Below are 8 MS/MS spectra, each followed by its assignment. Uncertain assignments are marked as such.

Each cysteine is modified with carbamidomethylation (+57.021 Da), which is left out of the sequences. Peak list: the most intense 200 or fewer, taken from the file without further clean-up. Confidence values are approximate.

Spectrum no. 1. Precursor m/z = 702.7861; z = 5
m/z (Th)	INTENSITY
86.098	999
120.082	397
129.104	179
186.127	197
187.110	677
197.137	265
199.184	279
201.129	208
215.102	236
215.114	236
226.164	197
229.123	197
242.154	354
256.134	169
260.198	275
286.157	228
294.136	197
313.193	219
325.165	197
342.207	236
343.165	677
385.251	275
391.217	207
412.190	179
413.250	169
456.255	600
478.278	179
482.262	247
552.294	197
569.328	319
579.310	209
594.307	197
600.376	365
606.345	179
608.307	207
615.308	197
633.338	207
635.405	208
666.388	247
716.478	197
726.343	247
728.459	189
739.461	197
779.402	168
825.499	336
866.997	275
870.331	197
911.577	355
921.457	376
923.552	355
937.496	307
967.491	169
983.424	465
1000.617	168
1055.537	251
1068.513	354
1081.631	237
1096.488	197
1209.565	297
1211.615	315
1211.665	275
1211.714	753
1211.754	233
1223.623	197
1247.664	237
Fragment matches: immonium L/I = 86.098, y1-18 = 129.104, a2 = 187.110, b2 = 215.102, y2 = 260.198, b3 = 343.165, b4 = 456.255, b5-17 = 552.294, b5 = 569.328, y11^2+ = 606.345, y16^2+ = 866.997, y17^2+ = 923.552, y9 = 1000.617, y11 = 1211.714
Peptide call: DVQIILESCHNQNILGTILHPNGNITELLLK
Certainty: 0.90
Modified residues: only the fixed ones
Source protein: Staphylococcal nuclease domain-containing protein 1 (SND1, Q7KZF4)
Order not fixed by the main ion series: D1-V2, L6-I14, G16-H20, P21-N22, G23-L29, L30-K31

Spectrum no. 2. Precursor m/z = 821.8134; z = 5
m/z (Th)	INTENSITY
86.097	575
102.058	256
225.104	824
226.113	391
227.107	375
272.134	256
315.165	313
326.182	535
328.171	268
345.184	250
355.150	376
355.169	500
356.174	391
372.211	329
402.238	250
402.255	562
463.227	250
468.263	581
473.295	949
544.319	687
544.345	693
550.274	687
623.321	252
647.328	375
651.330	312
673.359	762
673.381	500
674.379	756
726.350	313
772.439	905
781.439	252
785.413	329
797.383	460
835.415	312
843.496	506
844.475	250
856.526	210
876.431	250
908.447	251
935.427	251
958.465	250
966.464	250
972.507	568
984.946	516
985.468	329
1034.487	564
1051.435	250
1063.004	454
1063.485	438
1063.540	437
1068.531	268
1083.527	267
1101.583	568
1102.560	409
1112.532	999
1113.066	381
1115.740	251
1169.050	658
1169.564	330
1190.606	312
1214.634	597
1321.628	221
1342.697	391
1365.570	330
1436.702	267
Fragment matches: immonium L/I = 86.097, y2-17 = 272.134, y3 = 402.238, int HPLD = 463.227, y5 = 544.319, b6 = 647.328, y6 = 673.359, y7 = 772.439, y15^2+ = 835.415, b15^2+ = 876.431, b9-18 = 958.465, y9 = 972.507, b17^2+ = 984.946, b18^2+ = 1034.487, b19^2+ = 1063.004, y10-18 = 1083.527, b20^2+ = 1112.532, b21^2+ = 1169.050, y11 = 1214.634, y12 = 1342.697
Peptide call: SHPLDPIDTVDFERECGVGVIVTPEQIEEAVEAAINR
Certainty: 0.90
Modified residues: only the fixed ones
Source protein: Glutamine--tRNA ligase (QARS1, P47897)
Order not fixed by the main ion series: S1-P6, I7-E15, C16-G17, T23-E25, I27-E28, E29-A30, I35-R37

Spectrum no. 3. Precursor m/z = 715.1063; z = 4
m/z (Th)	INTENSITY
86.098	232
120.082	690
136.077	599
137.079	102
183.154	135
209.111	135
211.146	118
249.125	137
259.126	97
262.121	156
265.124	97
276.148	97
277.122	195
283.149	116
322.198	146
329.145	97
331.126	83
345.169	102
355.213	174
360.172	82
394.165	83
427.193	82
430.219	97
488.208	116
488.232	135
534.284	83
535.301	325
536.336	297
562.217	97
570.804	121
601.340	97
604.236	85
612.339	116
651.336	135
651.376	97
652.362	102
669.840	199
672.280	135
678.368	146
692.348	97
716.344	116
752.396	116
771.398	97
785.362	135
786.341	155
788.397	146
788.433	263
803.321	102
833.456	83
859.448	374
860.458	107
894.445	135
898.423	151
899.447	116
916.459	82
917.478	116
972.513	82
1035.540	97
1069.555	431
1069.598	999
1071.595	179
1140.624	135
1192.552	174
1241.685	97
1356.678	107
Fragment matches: immonium L/I = 86.098, immonium F = 120.082, immonium Y = 136.077, immonium Y M+1 = 137.079, a2 = 183.154, b2 = 211.146, int TF = 249.125, int FN = 262.121, int FE = 277.122, int QDS = 331.126, y7^2+ = 430.219, y9^2+ = 535.301, y10^2+ = 570.804, y11-18^2+ = 612.339, y5 = 651.336, y12-17^2+ = 669.840, y12^2+ = 678.368, y6-17 = 771.398, b7-18 = 785.362, b7-17 = 786.341, y6 = 788.397, y7 = 859.448, y7 M+1 = 860.458, b8-18 = 898.423, b8 = 916.459, y8 = 972.513, y9 = 1069.598, y10 = 1140.624, b10 = 1192.552, y11 = 1241.685
Peptide call: LPDFQDSIFEYFNTAPLAHDLTFR
Certainty: 0.90
Modified residues: none
Source protein: Serine/threonine-protein kinase MRCK beta (CDC42BPB, Q9Y5S2)
Order not fixed by the main ion series: L1-P2, D3-I8, F9-E10, Y11-F12, D20-R24

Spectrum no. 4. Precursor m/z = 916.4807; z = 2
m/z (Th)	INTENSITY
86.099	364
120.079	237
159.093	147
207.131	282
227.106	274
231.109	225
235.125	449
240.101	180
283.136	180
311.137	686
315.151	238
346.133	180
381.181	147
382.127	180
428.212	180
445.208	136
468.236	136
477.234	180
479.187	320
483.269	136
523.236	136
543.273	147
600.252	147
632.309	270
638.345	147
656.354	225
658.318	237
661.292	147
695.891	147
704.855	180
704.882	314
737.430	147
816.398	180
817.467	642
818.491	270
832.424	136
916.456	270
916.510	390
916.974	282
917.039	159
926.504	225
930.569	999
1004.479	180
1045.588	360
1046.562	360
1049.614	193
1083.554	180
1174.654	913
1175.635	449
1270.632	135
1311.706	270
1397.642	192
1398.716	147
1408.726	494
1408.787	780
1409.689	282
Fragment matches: immonium L/I = 86.099, immonium F = 120.079, immonium W = 159.093, b3 = 240.101, b4 = 311.137, y10^2+ = 656.354, b7 = 658.318, y11^2+ = 704.882, y6 = 817.467, y7 = 930.569, y8 = 1045.588, y9 = 1174.654, y10 = 1311.706, y11 = 1408.726
Peptide call: (-17.03)-QAGALPHEDLPFWLVR
Certainty: 0.99
Modified residues: cyclisation to pyroglutamate on the N-terminus
Source protein: Lipase maturation factor 2 (LMF2, Q9BU23)
Order not fixed by the main ion series: Q1-G3, P11-R16

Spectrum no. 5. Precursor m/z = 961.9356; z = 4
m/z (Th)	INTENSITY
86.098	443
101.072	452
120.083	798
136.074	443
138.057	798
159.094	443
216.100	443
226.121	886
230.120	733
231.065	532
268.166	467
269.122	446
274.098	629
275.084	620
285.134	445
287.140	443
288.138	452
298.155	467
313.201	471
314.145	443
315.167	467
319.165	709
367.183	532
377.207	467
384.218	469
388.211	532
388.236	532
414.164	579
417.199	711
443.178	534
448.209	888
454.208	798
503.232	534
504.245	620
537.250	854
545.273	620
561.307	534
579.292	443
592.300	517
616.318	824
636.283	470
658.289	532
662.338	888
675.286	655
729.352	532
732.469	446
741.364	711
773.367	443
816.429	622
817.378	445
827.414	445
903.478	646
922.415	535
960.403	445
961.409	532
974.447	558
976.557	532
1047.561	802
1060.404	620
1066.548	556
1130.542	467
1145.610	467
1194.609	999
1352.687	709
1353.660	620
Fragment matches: immonium L/I = 86.098, a1 = 101.072, immonium F = 120.083, immonium W = 159.094, y3 = 319.165, y4 = 448.209, y6 = 662.338, y10 = 1047.561, b9 = 1060.404, y11 = 1194.609, y13 = 1352.687
Peptide call: QAIDDDCNQTGQMTAGFLDWPQGTFASQVTLEGDK
Certainty: 0.60

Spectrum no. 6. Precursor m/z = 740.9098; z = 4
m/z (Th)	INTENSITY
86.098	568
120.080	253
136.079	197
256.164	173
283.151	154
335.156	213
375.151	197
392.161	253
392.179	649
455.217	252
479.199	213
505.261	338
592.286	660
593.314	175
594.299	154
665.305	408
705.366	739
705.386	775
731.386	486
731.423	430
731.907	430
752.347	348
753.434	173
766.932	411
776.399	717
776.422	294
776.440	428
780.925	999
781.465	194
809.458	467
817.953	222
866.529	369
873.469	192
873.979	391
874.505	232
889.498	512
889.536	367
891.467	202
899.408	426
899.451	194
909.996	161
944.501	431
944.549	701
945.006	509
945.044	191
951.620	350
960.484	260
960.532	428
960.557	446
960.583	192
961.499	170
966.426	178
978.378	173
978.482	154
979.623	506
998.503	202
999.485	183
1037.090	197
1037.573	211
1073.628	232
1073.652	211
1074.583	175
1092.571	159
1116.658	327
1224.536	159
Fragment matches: immonium L/I = 86.098, b2-17^2+ = 120.080, int AAI = 256.164, y2 = 335.156, y3-17 = 375.151, y3 = 392.179, y4 = 505.261, y5 = 592.286, y6 = 705.366, b15^2+ = 731.386, b7 = 753.434, y7 = 776.399, b16^2+ = 780.925, b18^2+ = 873.469, y8 = 889.498, b20^2+ = 944.501, b20^2+ M+1 = 945.006, y9 = 960.532, y10 = 1073.628, b10 = 1116.658
Peptide call: VRPGETLLIHSGSGGVGQAAIAIALSLGCR
Certainty: 0.90
Modified residues: only the fixed ones
Source protein: Fatty acid synthase (FASN, P49327)
Order not fixed by the main ion series: V1-L7, L8-H10, S11-G15, G17-Q18, C29-R30

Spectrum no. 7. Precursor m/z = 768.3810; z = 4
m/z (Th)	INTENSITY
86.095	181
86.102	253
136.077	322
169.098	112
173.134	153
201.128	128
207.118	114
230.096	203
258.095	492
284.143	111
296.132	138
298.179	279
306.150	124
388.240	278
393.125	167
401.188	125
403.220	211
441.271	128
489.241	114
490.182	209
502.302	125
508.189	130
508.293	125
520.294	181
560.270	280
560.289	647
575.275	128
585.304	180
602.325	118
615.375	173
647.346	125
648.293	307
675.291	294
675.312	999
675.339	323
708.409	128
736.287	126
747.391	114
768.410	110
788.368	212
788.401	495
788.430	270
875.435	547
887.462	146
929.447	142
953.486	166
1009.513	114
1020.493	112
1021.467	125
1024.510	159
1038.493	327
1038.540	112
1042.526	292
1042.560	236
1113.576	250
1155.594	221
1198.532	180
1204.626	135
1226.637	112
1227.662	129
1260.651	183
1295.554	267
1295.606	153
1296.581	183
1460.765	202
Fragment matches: immonium L/I = 86.095, immonium Y = 136.077, b3-18 = 298.179, int SFA = 306.150, y3 = 388.240, b4 = 403.220, int PCYS = 508.189, y5 = 560.270, y11^2+ = 648.293, y6 = 675.312, y7 = 788.401, y8 = 875.435, y9-18 = 1020.493, y9-17 = 1021.467, y9 = 1038.493, y10 = 1198.532, y11 = 1295.554
Peptide call: TTISFALEEYLVSHAIPCYSLDGDNVR
Certainty: 0.90
Modified residues: only the fixed ones
Source protein: Bifunctional 3'-phosphoadenosine 5'-phosphosulfate synthase 2 (PAPSS2, O95340)
Order not fixed by the main ion series: T1-S4, F5-I16, G23-D24, N25-R27

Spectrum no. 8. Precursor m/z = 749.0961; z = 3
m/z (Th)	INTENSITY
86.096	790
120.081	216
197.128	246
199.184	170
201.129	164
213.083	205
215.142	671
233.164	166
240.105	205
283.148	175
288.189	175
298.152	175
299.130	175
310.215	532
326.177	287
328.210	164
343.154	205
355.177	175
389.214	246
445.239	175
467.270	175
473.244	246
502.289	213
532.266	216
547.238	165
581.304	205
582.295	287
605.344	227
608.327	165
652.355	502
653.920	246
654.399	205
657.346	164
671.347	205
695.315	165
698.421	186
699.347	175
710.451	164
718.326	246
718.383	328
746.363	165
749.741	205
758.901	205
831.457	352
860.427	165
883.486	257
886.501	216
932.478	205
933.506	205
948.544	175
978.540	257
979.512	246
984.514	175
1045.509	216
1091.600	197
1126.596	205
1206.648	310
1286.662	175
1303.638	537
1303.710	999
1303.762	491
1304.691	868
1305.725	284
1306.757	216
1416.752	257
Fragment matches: immonium L/I = 86.096, immonium F = 120.081, b2-18 = 197.128, b2 = 215.142, b3-18 = 310.215, int IPD = 326.177, int PDIF = 473.244, y5 = 581.304, y11^2+ = 652.355, b7-18 = 698.421, y6 = 718.383, y7 = 831.457, y8 = 978.540, y9 = 1091.600, y10 = 1206.648, y11-17 = 1286.662, y11 = 1303.710, y12 = 1416.752
Peptide call: LTIITSSLIPDIFIHGFTTR
Certainty: 0.90
Modified residues: none
Source protein: Purine nucleoside phosphorylase LACC1 (LACC1, Q8IV20)
Order not fixed by the main ion series: L1-T2, I3-L8, G16-R20

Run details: The biological source of the sample is Homo sapiens. The protein sample was treated with trypsin for digestion. Source instrument: TripleTOF 5600.